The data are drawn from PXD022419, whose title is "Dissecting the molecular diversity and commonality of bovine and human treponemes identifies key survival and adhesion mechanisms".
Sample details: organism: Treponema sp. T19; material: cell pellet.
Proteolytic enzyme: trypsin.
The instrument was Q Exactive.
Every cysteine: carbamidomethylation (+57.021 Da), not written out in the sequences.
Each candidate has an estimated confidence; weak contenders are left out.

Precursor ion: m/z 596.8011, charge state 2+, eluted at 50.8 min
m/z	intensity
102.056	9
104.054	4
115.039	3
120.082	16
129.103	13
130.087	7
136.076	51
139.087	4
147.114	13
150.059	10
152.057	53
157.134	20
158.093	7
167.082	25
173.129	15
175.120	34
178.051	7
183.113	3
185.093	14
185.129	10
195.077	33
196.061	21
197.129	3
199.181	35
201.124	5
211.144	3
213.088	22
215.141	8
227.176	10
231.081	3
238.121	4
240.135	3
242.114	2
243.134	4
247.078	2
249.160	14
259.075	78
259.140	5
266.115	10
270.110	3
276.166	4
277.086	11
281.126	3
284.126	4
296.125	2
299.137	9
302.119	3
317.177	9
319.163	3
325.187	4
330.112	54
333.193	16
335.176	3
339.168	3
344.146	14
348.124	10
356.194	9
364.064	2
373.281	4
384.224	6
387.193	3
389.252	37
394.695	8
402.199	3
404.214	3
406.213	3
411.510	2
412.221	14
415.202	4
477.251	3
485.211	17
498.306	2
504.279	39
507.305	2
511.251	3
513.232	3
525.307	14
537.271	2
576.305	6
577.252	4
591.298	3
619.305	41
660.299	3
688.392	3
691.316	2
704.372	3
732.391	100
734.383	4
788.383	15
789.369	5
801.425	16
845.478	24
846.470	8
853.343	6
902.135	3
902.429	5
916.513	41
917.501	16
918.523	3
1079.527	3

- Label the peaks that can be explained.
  {"y1 +R": 175.120, "y2 +T": 276.166, "y3 +L": 389.252, "y4 +D": 504.279, "y5 +D": 619.305, "y6 +L": 732.391, "y7 +I": 845.478, "y8 +A": 916.513, "b2 +EM[Oxidation]": 277.086, "b3 +A": 348.124, "y1-17": 158.093, "y2-17": 259.140, "b2-64": 213.088, "b2-18": 259.075, "b3-64": 284.126, "b3-18": 330.112, "a1": 102.056, "int. AI-28": 157.134, "int. AI": 185.129, "int. LT-18": 197.129, "int. IL-28": 199.181, "int. LT": 215.141, "int. IL": 227.176, "int. LDD": 344.146, "immonium M": 104.054}

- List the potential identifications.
  EM[Oxidation]AILDDLTR
Probability: 99%

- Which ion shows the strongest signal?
  What appears at m/z 732.391 is y6, namely the last 6 residues (LDDLTR), charge 1+.